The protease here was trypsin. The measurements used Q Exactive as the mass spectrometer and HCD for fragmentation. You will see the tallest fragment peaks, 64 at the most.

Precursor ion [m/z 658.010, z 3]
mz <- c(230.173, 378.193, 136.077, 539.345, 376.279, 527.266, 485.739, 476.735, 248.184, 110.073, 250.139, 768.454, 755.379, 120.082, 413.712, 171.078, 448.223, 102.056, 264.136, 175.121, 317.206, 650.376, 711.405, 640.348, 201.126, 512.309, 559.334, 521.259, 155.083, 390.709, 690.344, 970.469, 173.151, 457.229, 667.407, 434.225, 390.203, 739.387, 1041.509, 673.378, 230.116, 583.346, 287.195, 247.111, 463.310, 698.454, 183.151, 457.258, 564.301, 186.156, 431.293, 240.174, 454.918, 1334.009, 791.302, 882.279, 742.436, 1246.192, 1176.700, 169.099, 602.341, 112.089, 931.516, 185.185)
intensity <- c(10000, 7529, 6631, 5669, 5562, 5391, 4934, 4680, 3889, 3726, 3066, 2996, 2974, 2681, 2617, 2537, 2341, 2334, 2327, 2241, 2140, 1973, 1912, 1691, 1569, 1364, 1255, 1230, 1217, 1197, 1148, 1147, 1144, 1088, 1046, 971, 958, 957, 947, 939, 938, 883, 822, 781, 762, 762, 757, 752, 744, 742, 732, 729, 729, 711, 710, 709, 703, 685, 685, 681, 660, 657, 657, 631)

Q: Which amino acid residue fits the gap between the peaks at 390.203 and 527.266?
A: The observed gap, 137.063, agrees with the residue mass of histidine (H), 137.059.

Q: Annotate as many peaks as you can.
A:
immonium H: 110.073
immonium Y: 136.077
int. TQ: 230.116
whole tag: 230.173
b2^2: 264.136
y1: 376.279
b4^2: 378.193
b1: 390.203
b5^2: 413.712
b6-18^2: 448.223
b6^2: 457.229
y5-18^2: 457.258
b7-18^2: 476.735
b7^2: 485.739
b8^2: 521.259
b2: 527.266
y2: 539.345
b3: 640.348
y3-17: 650.376
y3: 667.407
b4: 755.379
y4: 768.454
y5: 931.516
b7: 970.469
b8: 1041.509

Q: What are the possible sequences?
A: (tmt)-C(cam)HLDASGAYTQYK(tmt)
Confidence: 0.99